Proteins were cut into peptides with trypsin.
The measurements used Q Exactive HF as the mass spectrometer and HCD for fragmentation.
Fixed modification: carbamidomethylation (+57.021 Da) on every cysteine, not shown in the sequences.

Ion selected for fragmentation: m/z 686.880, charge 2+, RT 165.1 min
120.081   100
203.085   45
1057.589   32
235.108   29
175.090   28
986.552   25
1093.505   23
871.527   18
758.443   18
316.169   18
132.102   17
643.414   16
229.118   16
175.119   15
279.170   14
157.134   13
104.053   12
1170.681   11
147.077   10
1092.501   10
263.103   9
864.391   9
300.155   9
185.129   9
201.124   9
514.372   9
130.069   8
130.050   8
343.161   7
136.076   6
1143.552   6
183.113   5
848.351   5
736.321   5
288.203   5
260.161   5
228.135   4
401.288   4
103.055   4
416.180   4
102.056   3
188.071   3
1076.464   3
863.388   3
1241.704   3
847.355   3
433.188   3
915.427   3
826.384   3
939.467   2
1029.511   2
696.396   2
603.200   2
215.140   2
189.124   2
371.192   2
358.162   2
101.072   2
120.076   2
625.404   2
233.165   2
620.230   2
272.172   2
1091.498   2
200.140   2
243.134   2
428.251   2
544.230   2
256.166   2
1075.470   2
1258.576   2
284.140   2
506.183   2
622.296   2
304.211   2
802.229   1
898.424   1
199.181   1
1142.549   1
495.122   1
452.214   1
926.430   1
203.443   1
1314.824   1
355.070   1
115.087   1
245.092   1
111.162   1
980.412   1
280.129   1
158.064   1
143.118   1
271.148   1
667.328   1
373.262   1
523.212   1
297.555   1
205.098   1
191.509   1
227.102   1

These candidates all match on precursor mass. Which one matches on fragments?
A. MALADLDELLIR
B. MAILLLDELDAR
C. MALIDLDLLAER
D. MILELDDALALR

A - MALADLDELLIR. Matched b and y ions: 13 for A, 6 for B, 6 for C and 3 for D.

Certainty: confident
Peak annotations: 102.056 is imm E; 104.053 is imm M; 175.090 is a_2; 175.119 is y_1; 203.085 is b_2; 256.166 is internal-ALA; 288.203 is y_2; 300.155 is internal-LAD; 316.169 is b_3; 358.162 is internal-LDE; 371.192 is internal-ALAD; 401.288 is y_3; 514.372 is y_4; 625.404 is y_5-18; 643.414 is y_5; 758.443 is y_6; 871.527 is y_7; 986.552 is y_8; 1057.589 is y_9; 1170.681 is y_10; 1241.704 is y_11